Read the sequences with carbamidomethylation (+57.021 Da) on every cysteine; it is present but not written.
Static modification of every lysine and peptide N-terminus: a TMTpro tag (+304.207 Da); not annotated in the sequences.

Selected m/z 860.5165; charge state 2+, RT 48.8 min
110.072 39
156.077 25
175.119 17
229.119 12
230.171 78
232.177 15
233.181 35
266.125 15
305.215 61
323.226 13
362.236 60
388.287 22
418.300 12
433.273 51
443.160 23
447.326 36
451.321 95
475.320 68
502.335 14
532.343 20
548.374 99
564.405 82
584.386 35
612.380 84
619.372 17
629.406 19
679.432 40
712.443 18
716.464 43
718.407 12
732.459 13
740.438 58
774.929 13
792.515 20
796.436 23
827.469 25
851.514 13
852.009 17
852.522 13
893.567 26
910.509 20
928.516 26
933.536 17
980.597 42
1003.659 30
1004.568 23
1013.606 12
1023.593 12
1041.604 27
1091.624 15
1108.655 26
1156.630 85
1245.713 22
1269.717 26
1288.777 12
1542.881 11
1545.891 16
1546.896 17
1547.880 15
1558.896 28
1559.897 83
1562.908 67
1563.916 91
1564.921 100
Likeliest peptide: GIHQSTIDLK, confident
Mods: only the fixed ones | Elemental formula: C64[13C]14H132N16[15N]4O22 | Calculated mass: 1719.0176 Da | Mass error: +0.5 ppm | Organism: Homo sapiens | Precursor neutral mass: 1719.018 Da | Residues the ladder does not order: none
Fragment assignments: H immonium 110.072; int(ID) 229.119; int(HQ) 266.125; intact tag 305.215; b1 362.236; a2 447.326; y1 451.321; b2 475.320; y2 564.405; a3 584.386; b3 612.380; y3 679.432; a4 712.443; b4 740.438; y4 792.515; b5 827.469; parent-18^2+ 851.514; parent-17^2+ 852.009; y5 893.567; b6-18 910.509; b6 928.516; y6 980.597; a7 1013.606; b7-18 1023.593; b7 1041.604; y7-17 1091.624; y7 1108.655; b8 1156.630; y8 1245.713; b9 1269.717

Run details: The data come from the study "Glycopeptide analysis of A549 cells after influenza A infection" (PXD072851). Sample details: organism: Homo sapiens; influenza A virus; strain: A549; material: cells; fraction: F13. Proteins were cut into peptides with trypsin. The method of fragmentation was HCD.